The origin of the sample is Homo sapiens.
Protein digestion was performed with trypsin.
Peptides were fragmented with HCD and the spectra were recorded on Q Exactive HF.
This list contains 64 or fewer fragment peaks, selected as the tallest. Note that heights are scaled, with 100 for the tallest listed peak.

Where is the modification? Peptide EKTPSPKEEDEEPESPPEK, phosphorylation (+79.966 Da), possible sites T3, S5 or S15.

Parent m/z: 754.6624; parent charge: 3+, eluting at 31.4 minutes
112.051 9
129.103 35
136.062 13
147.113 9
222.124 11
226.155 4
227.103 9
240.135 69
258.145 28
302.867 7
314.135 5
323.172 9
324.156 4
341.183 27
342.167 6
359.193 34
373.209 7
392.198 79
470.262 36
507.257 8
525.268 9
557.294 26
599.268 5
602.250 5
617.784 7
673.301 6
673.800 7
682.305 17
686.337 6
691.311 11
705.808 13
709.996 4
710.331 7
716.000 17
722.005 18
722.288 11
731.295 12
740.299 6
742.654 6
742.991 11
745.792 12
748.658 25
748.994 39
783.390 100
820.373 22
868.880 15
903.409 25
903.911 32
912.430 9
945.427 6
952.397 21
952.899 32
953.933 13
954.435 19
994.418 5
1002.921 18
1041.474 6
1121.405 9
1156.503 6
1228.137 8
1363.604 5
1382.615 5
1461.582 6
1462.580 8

The site that agrees with b3 at 359.193 and y16^2+ at 952.397 is S5 and not T3. The assignment to S5 agrees with y7^2+ at 392.198, y5 at 557.294 and y7 at 783.390, while the assignment to S15 does not. The peptide is EKTPS[Phospho]PKEEDEEPESPPEK, with the modification on S5.

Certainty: 99%
Peak annotations: {"147.113": "y1", "373.209": "y3", "470.262": "y4", "557.294": "y5", "686.337": "y6", "783.390": "y7", "392.198": "y7^2+", "912.430": "y8", "1041.474": "y9", "1156.503": "y10", "820.373": "y14^2+", "952.397": "y16^2+", "1002.921": "y17^2+", "258.145": "b2", "359.193": "b3", "740.299": "b12^2+", "129.103": "y1-H2O", "903.409": "y16-H3PO4^2+", "953.933": "y17-H3PO4^2+", "240.135": "b2-H2O", "341.183": "b3-H2O", "342.167": "b3-NH3", "525.268": "b5-H3PO4", "602.250": "b10-H2O^2+", "1461.582": "b12-H2O", "691.311": "b12-H3PO4^2+", "731.295": "b12-H2O^2+", "722.005": "parent-H3PO4^3+", "748.658": "parent-H2O^3+", "748.994": "parent-NH3^3+", "226.155": "int(PK)", "227.103": "int(EP)", "314.135": "int(PES)", "324.156": "int(PPE)", "599.268": "int(PKEED)", "903.911": "y16-H3PO4^2+ isotope", "952.899": "y16^2+ isotope", "954.435": "y17-H3PO4^2+ isotope", "1462.580": "b12-H2O isotope"}